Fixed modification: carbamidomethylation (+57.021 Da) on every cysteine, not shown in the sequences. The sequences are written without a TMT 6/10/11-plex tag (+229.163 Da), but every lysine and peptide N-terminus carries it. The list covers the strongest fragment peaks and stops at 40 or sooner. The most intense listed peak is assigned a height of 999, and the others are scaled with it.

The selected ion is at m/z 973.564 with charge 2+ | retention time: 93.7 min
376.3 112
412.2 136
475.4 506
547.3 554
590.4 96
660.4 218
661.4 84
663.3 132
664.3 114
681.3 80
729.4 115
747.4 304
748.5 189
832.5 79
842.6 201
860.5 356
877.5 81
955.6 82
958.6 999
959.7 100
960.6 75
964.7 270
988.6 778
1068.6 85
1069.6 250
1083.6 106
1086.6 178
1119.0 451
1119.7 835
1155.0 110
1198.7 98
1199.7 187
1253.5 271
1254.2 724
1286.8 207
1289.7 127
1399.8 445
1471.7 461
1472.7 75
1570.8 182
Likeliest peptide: TTDLSIQPLSADVK, probability 99%
Modifications: only the fixed ones | Elemental formula: C80[13C]8H150N18[15N]2O28 | Cleavages seen: 9 of 13 | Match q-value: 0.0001 | Precursor neutral mass: 1945.113 Da
Peaks accounted for:
m/z 376.3: y1
m/z 475.4: y2
m/z 590.4: y3
m/z 958.6: y7
m/z 1086.6: y8
m/z 1199.7: y9
m/z 1286.8: y10
m/z 1399.8: y11
m/z 547.3: b3
m/z 660.4: b4
m/z 747.4: b5
m/z 860.5: b6
m/z 988.6: b7
m/z 1198.7: b9
m/z 1471.7: b12
m/z 1570.8: b13
m/z 1069.6: y8-NH3
m/z 729.4: b5-H2O
m/z 842.6: b6-H2O
m/z 832.5: a6
m/z 1068.6: b8-NH3 or y8-H2O
m/z 964.7: precursor-H2O++
m/z 959.7: y7 isotope
m/z 1472.7: b12 isotope

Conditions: The sample was prepared from Homo sapiens. Sample conditions: fraction: 5. Cleaved with trypsin. MS instrument: Orbitrap Fusion Lumos | fragmentation: CID. The fragment scans are low resolution (about ±0.5 m/z).